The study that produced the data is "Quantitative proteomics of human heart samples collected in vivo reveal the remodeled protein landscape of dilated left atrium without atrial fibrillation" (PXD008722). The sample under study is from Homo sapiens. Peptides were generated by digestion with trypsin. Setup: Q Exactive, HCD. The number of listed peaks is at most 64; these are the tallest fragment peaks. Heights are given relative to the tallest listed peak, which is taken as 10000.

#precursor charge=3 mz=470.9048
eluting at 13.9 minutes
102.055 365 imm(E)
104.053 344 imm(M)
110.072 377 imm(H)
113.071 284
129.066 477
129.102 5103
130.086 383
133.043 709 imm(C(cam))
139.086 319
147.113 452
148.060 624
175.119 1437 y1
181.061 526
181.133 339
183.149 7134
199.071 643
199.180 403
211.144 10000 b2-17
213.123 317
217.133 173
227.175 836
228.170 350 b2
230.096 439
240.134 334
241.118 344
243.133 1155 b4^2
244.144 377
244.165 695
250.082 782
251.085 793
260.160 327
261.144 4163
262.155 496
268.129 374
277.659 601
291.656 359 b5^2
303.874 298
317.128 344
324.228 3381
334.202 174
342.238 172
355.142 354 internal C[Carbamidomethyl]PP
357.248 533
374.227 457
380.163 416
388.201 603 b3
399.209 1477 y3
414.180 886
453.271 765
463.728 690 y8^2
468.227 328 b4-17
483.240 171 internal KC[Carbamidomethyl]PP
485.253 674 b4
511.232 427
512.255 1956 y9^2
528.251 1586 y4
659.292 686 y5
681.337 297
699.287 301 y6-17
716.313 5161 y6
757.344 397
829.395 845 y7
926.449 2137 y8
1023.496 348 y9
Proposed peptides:
1. VKC[Carbamidomethyl]PPIGMESHR, 0.99
Mods: carbamidomethylation on C3
Elemental formula: C59H99N19O17S2
Calculated mass: 1409.6908 Da
Error: +1.3 ppm
From protein: Adipocyte enhancer-binding protein 1 (AEBP1, Q8IUX7)
Residues: 383-394
Organism: Homo sapiens
Precursor neutral mass: 1409.693 Da
Order taken from the database: V1-K2, S10-H11